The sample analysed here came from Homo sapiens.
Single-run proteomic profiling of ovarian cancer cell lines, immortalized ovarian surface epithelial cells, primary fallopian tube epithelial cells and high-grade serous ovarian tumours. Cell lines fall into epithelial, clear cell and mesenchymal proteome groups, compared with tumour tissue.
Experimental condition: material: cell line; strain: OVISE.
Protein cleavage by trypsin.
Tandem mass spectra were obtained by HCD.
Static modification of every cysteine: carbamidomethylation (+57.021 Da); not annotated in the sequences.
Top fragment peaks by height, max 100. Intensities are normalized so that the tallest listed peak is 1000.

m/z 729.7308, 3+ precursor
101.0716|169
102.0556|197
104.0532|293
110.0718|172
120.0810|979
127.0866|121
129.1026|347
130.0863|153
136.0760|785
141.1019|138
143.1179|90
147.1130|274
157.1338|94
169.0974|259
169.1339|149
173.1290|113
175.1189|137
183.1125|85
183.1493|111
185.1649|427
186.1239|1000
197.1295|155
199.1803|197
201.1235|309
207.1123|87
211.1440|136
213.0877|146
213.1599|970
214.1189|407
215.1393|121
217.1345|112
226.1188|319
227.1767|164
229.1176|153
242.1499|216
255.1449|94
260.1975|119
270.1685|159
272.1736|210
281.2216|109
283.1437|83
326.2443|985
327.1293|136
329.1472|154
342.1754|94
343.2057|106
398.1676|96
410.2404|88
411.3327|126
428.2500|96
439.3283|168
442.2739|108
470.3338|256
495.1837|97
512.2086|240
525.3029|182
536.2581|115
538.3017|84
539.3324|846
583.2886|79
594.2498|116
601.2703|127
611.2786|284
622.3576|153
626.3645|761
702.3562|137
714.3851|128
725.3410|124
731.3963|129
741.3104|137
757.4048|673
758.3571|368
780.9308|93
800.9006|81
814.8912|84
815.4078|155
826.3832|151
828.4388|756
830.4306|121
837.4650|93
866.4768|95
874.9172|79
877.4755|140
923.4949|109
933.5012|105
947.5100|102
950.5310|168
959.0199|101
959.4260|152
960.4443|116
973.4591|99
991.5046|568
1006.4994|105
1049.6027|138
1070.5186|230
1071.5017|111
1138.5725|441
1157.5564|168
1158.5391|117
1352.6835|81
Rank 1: VLLIPDNANVFYAMSPVAPR - firm, 99%
Mods: none | Molecular formula: C101H159N25O27S | Share of listed intensity explained: 61% | Bond coverage: 14 of 19 | Protein's organism: Homo sapiens | Precursor neutral mass: 2186.171 Da | Stretches of unproven order: V1-L2, P5-N9
Explained peaks: M immonium (104.0532), F immonium (120.0810), Y immonium (136.0760), internal-AP-28 (141.1019), internal-AP (169.0974), internal-PV-28 (169.1339), y1 (175.1189), internal-IP-28 (183.1493), a2 (185.1649), internal-NV-28 (186.1239), internal-PV (197.1295), internal-LL-28 (199.1803), internal-IP (211.1440), internal-PD (213.0877), b2 (213.1599), internal-NV (214.1189), internal-LL (227.1767), y2-17 (255.1449), y5^2 (270.1685), y2 (272.1736), b3 (326.2443), internal-PDN (327.1293), y3 (343.2057), internal-PDNA (398.1676), a4 (411.3327), b4 (439.3283), y4 (442.2739), internal-PDNAN (512.2086), y5 (539.3324), internal-PDNANV (611.2786), y6 (626.3645), y7 (757.4048), y8 (828.4388), y16^2 (874.9172), b9-17 (933.5012), b9 (950.5310), y9 (991.5046), b10 (1049.6027), y10 (1138.5725)